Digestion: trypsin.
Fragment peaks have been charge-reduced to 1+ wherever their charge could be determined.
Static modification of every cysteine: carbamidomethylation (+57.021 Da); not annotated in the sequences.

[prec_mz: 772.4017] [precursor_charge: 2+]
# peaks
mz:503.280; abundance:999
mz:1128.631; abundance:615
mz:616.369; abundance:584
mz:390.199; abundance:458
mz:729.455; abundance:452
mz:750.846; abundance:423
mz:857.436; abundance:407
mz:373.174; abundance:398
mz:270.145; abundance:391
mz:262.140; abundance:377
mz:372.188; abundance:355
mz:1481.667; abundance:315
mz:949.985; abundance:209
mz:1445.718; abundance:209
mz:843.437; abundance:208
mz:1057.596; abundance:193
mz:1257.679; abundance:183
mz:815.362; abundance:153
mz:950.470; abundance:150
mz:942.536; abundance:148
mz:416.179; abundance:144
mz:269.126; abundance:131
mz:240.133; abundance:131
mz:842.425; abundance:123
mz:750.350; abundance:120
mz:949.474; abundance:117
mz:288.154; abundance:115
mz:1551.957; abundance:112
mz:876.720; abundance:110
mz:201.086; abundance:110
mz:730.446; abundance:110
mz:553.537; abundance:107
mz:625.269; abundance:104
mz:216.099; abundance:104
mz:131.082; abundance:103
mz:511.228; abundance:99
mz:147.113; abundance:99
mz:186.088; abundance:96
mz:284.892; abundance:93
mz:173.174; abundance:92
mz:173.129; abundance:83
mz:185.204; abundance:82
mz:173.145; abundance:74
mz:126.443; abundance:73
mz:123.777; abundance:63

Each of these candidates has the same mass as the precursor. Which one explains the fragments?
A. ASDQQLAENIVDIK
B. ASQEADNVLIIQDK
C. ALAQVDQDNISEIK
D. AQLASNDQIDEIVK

ASQEADNVLIIQDK, listed as B.

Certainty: secure, 99%
Assignments:
131.082 → a2
147.113 → y1
201.086 → int. EA
216.099 → int. SQ
262.140 → y2
269.126 → b3-H2O
372.188 → y3-H2O
373.174 → y3-NH3
390.199 → y3
416.179 → b4
503.280 → y4
616.369 → y5
729.455 → y6
815.362 → b8
1057.596 → y9
1128.631 → y10
1257.679 → y11